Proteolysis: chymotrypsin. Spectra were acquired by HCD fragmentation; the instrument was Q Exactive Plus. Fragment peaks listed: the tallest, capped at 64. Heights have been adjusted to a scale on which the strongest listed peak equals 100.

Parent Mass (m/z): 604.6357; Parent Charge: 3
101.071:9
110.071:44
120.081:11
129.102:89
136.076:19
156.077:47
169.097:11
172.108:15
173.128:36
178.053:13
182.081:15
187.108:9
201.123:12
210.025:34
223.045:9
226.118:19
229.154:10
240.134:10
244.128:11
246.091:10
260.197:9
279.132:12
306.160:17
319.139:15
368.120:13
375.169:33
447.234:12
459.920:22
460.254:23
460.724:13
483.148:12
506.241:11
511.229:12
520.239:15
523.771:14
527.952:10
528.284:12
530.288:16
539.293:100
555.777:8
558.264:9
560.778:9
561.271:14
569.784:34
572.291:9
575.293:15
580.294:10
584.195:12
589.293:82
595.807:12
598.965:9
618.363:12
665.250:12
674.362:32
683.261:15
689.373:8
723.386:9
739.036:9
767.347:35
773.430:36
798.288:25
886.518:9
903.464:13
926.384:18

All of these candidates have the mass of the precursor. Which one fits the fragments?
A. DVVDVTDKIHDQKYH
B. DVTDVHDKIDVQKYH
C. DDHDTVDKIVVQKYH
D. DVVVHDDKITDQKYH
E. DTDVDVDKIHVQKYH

Answer: C
Matched b and y ions by option: 4 for A, 6 for B, 14 for C, 4 for D and 6 for E.

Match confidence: secure, 99%
Peak labels: {"y1": 156.08, "imm. H": 110.07, "y6": 773.43, "y5": 674.36, "b7": 798.29, "imm. Y": 136.08, "b8": 926.38, "b6": 683.26, "y4": 575.29, "b9^2+": 520.24, "y2": 319.14, "b3": 368.12, "b9-H2O^2+": 511.23, "y13^3+ isotope": 528.28, "b5": 584.20, "b6-H2O": 665.25, "b4": 483.15, "y3": 447.23, "y13^3+": 527.95, "y4-NH3": 558.26, "y7": 886.52, "prec-NH3^3+": 598.97, "imm. Q": 101.07}